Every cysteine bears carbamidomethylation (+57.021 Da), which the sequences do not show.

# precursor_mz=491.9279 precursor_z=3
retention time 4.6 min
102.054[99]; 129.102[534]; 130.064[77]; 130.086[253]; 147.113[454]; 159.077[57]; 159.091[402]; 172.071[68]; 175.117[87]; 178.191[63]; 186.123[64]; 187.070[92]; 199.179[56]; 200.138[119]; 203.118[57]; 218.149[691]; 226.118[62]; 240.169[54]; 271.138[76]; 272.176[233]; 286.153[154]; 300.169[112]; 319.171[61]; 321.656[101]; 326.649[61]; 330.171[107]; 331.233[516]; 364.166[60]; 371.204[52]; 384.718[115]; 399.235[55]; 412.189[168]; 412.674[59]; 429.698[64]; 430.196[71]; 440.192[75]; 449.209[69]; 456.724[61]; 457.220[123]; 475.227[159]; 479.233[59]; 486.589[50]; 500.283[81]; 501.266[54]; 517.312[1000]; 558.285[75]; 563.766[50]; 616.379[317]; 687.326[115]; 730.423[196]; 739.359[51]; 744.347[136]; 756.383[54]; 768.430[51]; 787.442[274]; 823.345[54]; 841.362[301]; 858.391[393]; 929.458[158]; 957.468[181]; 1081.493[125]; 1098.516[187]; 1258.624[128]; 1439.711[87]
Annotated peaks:
147.11  y1 +K
218.15  y2 +A
331.23  y3 +I
517.31  y4 +W
616.38  y5 +V
730.42  y6 +N
787.44  y7 +G
129.10  b2^2+ +KK
501.27  b4 +ED
558.29  b5 +G
687.33  b6 +E
744.35  b7 +G
858.39  b8 +N
429.70  b8^2+
957.47  b9 +V
479.23  b9^2+
130.09  y1-NH3
200.14  y2-H2O
500.28  y4-NH3
240.17  b2-NH3
364.17  b7-NH3^2+
841.36  b8-NH3
563.77  b10-NH3^2+
159.08  internal-GE-CO
172.07  internal-GN
187.07  internal-GE
271.14  internal-GNV
272.18  internal-WI-CO
286.15  internal-VW
300.17  internal-WI
371.20  internal-WIA
399.24  internal-VWI
457.22  internal-GNVW
102.05  Imm-E
159.09  Imm-W
430.20  b8^2+ isotope
Leading candidate: KKEDGEGNVWIAK (0.99)
Molecular formula: C65H104N18O21
Precursor error: -0.3 ppm
Backbone bonds with an ion: 10 of 12
Measured neutral mass: 1472.762 Da

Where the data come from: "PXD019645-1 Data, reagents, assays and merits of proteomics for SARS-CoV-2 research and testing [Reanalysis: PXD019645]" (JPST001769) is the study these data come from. Digestion of the proteins employed trypsin. Which instrument? Orbitrap Fusion Lumos.